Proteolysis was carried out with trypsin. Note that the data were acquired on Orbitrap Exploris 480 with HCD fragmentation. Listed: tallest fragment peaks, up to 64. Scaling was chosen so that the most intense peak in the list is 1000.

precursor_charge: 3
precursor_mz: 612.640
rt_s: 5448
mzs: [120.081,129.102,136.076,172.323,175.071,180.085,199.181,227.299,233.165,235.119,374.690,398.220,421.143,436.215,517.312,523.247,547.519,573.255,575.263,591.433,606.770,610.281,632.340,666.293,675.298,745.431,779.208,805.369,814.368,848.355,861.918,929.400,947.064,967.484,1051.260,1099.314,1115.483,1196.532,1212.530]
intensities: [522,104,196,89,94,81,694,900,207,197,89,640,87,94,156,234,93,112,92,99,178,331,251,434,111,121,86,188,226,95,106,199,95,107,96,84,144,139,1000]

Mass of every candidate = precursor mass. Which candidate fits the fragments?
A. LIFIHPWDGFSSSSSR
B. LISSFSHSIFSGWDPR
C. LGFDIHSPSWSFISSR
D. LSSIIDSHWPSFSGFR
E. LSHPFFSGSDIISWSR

Choose A, LIFIHPWDGFSSSSSR.

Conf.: 99%
Matched peaks: y4 = 436.215, y5 = 523.247, y6 = 610.281, y8 = 814.368, y9 = 929.400, y10 = 1115.483, y11 = 1212.530, y11++ = 606.770, y12++ = 675.298, y14++ = 805.369, y15++ = 861.918, y12-H2O++ = 666.293, a2 = 199.181, int(SS) = 175.071, int(HP) = 235.119, int(FIH) = 398.220, imm(F) = 120.081